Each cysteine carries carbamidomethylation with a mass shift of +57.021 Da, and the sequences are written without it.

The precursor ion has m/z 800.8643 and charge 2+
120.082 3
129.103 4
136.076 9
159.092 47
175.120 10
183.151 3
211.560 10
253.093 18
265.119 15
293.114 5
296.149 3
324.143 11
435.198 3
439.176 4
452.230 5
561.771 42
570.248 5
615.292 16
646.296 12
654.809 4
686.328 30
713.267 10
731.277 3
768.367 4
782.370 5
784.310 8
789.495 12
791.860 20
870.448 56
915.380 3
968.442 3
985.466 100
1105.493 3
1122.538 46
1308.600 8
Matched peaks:
175.12  y1 +R
452.23  y3 +NY
615.29  y4 +Y
686.33  y5 +A
870.45  y7 +AL
985.47  y8 +D
1122.54  y9 +H
561.77  y9++
1308.60  y10 +W
654.81  y10++
293.11  b2 +EY
731.28  b5 +WHD
435.20  y3-NH3
1105.49  y9-NH3
646.30  y10-NH3++
713.27  b5-H2O
784.31  b6-H2O
968.44  b8-H2O
265.12  a2
791.86  parent-H2O++
253.09  internal HD
439.18  internal WHD
136.08  imm. Y
159.09  imm. W
ID: EYWHDALAYNYR
ID confidence: high, 99%
Other possibilities: none
Mods: none
Molecular formula: C75H97N19O21
Calculated monoisotopic mass: 1599.7106 Da
Precursor error: +2.1 ppm
Matched intensity: 88%
Bonds covered: 8 of 11
Protein match: GDP-perosamine synthase (BruAb1_0544, Q57EK4)
Organism: Brucella abortus
Precursor neutral mass: 1599.714 Da
Residues whose order the peaks leave open: E1-Y2, A6-L7, N10-Y11

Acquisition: Sample organism: Brucella abortus. The sample: strain: 104-M; material: cells. Digest: trypsin. Acquisition was done on Q Exactive.